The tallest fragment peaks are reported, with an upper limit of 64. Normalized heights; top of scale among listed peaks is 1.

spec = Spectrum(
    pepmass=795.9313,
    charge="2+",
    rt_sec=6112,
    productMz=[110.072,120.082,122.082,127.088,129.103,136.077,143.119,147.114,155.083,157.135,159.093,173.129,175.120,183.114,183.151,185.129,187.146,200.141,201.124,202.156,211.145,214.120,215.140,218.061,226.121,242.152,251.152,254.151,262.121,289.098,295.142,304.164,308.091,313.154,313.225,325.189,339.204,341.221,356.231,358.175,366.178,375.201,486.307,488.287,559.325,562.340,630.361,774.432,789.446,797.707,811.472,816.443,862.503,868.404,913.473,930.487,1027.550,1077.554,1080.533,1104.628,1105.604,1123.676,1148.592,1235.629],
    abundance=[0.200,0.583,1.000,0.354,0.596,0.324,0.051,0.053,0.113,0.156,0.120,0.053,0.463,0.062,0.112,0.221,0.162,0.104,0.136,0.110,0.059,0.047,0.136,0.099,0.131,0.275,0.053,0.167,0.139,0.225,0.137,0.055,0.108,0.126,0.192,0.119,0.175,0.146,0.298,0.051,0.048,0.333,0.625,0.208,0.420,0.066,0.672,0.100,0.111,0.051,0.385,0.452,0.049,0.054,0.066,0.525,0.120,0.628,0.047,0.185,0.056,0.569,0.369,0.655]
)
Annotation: {"immonium F": 120.082, "a2": 157.135, "immonium W": 159.093, "y1": 175.120, "b2": 185.129, "int FN": 262.121, "y2": 304.164, "b3-17": 339.204, "b3": 356.231, "y3-17": 358.175, "y3": 375.201, "y4": 488.287, "y5": 559.325, "y6": 630.361, "y7": 816.443, "y8": 930.487, "y9": 1077.554, "y10": 1148.592, "y11": 1235.629}
Leading candidate: IAK(carb)SAFNWAALAER - 90%
Chemical formula: C72H111N21O20
Calculated mass: 1589.8314 Da
Intensity explained: 45%
Bonds covered: 12 of 13
From protein: ATP synthase subunit d, mitochondrial (Q4PM92)
Residues: 6-19
Species: Ixodes scapularis
Precursor neutral mass: 1589.848 Da
Residues the ladder does not order: I1-A2

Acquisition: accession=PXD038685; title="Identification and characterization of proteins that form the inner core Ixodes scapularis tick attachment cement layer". The study covers Ixodes scapularis and Oryctolagus cuniculus. The study identifies proteins forming the inner core layer of Ixodes scapularis attachment cement, aiming to find targets whose disruption would prevent tick feeding. Cement was isolated by laser-capture microdissection from cryosections of rabbit skin biopsies at sites where adult female ticks had been attached for 6 h or 24 h, and proteins were identified by LC-MS/MS, with unfed tick mouthparts used for comparison. Experimental condition: extract: urea protein extract, trypsin digest. The enzyme used for digestion was trypsin. Acquired on Q Exactive HF.